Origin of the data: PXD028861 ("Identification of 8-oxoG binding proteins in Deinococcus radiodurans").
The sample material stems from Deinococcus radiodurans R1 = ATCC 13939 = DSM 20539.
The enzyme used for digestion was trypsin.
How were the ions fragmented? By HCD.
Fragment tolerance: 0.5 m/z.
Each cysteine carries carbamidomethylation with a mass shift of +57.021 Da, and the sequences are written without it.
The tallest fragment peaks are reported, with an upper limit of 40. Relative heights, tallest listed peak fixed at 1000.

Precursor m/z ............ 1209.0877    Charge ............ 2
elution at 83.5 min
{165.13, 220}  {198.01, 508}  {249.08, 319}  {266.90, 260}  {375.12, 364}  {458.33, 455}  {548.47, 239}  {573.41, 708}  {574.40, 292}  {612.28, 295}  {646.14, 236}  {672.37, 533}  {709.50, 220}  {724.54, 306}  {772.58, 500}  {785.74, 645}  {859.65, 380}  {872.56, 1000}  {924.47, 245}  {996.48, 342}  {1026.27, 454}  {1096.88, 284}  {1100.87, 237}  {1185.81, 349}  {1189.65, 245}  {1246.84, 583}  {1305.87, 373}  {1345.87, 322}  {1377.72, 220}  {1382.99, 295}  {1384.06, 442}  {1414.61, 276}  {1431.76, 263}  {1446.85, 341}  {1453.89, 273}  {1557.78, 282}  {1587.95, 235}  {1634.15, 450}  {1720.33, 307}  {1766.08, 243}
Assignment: YTQLQSSYTVM[+15.9949]NLSIVN[+0.9840]GEPR (prob. 90%)
Modifications: oxidation on M11 and deamidation on N17; Elemental formula: C104H165N27O37S; Theoretical neutral mass: 2416.1580 Da; Backbone bonds with an ion: 8 of 20; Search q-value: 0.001; Source protein: DNA gyrase subunit A (gyrA, Q9RT53); Residues: 320-340; Protein's organism: Deinococcus radiodurans; Precursor neutral mass: 2416.161 Da; Residues whose order the peaks leave open: Y1-Y8, M11-L13, G18-R21
Ion assignments: 872.56 = y8, 573.41 = y5, 785.74 = y7, 1246.84 = y11, 672.37 = y6, 458.33 = y4, 1446.85 = y13, 1345.87 = y12, 574.40 = y5 M+1, 1414.61 = b12-H2O, 1766.08 = y16-H2O